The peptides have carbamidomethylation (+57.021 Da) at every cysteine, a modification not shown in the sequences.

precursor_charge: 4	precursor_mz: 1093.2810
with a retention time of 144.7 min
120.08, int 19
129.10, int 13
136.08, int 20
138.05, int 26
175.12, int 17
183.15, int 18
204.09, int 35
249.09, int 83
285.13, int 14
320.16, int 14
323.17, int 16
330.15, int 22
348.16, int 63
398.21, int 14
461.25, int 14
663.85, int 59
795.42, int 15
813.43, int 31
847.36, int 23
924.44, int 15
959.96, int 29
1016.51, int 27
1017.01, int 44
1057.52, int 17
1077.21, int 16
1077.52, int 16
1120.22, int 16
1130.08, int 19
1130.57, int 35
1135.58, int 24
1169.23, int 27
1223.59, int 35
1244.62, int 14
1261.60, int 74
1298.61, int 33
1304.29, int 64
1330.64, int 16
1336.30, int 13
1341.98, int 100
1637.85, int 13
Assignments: imm F at 120.08 | imm Y at 136.08 | y1 at 175.12 | b2 at 249.09 | a3 at 320.16 | b3-H2O at 330.15 | b3 at 348.16 | b4 at 461.25 | y10²⁺ at 663.85 | y14²⁺ at 924.44 | y15²⁺ at 959.96 | y16²⁺ at 1016.51 | y16²⁺+i at 1017.01 | y8 at 1057.52 | y18²⁺ at 1130.08
Suggested sequence: M[Oxidation]TVLQNYFEQNRDEVLDNLLAFVCDIRPEIHENYR [good, 90%]
Formula: C191H293N53O61S2; Calculated mass: 4369.0896 Da; Error: +1.2 ppm; Explained intensity: 40%; Backbone bonds with an ion: 10 of 34; Protein: V-type proton ATPase subunit G 1 (Atp6v1g1, Q9CR51); Order not fixed by the main ion series: M1-T2, Q5-D17, N18-L19, F22-D25, I26-R27, P28-Y34

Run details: Sample organism: Mus musculus. Experimental condition: genotype: wild type; material: kidney; extract: integral membrane fraction (carbonate-extracted); time: adult. Proteins were proteolysed with trypsin.